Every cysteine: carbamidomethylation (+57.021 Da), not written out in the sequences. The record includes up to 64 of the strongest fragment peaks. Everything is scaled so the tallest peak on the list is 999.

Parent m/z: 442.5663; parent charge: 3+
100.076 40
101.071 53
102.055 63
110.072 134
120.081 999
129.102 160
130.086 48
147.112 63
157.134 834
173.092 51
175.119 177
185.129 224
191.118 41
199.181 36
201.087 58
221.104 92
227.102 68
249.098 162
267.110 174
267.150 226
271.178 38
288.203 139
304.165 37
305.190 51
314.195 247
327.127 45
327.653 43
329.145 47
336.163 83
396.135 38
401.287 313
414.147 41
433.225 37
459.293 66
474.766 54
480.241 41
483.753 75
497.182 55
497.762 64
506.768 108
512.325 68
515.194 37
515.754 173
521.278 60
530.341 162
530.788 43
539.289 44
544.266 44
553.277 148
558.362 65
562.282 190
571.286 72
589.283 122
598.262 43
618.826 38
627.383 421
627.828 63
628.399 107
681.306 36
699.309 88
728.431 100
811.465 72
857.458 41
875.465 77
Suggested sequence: ALEHM[Oxidation]TPEILR
Probability: 99%
Modified residues: oxidation on M5
Intensity explained: 56%
Backbone bonds with an ion: 9 of 10
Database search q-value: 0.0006
Measured neutral mass: 1324.677 Da
Order not shown by the fragments: P7-E8
What each peak is:
100.076 40 unknown
101.071 53 unknown
102.055 63 immonium E
110.072 134 immonium H
120.081 999 unknown
129.102 160 unknown
130.086 48 unknown
147.112 63 unknown
157.134 834 a2
173.092 51 unknown
175.119 177 y1
185.129 224 b2
191.118 41 unknown
199.181 36 unknown
201.087 58 unknown
221.104 92 unknown
227.102 68 int. PE
249.098 162 int. EH-H2O
267.110 174 int. EH
267.150 226 unknown
271.178 38 y2-NH3
288.203 139 y2
304.165 37 unknown
305.190 51 y5-H2O^2+
314.195 247 y5^2+
327.127 45 unknown
327.653 43 unknown
329.145 47 unknown
336.163 83 unknown
396.135 38 int. EHM[Oxidation]-H2O
401.287 313 y3
414.147 41 int. EHM[Oxidation]
433.225 37 b4-H2O
459.293 66 unknown
474.766 54 y8-CH4SO^2+
480.241 41 unknown
483.753 75 unknown
497.182 55 unknown
497.762 64 y8-H2O^2+
506.768 108 y8^2+
512.325 68 unknown
515.194 37 int. EHM[Oxidation]T
515.754 173 unknown
521.278 60 unknown
530.341 162 unknown
530.788 43 unknown
539.289 44 y9-CH4SO^2+
544.266 44 unknown
553.277 148 unknown
558.362 65 unknown
562.282 190 y9-H2O^2+
571.286 72 y9^2+
589.283 122 unknown
598.262 43 b5
618.826 38 y10-H2O^2+
627.383 421 y5
627.828 63 y10^2+
628.399 107 unknown
681.306 36 b6-H2O
699.309 88 b6
728.431 100 y6
811.465 72 y7-CH4SO
857.458 41 y7-H2O
875.465 77 y7

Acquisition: Organisms in this study: Caenorhabditis briggsae and Pristionchus pacificus. Recorded for this sample: material: whole animals (gravid adults); genotype: wild type; treatment: IgG control (rabbit IgG); time: adult; extract: immunoprecipitation. Protease used: trypsin. MS/MS on Q Exactive Plus, fragmentation by HCD.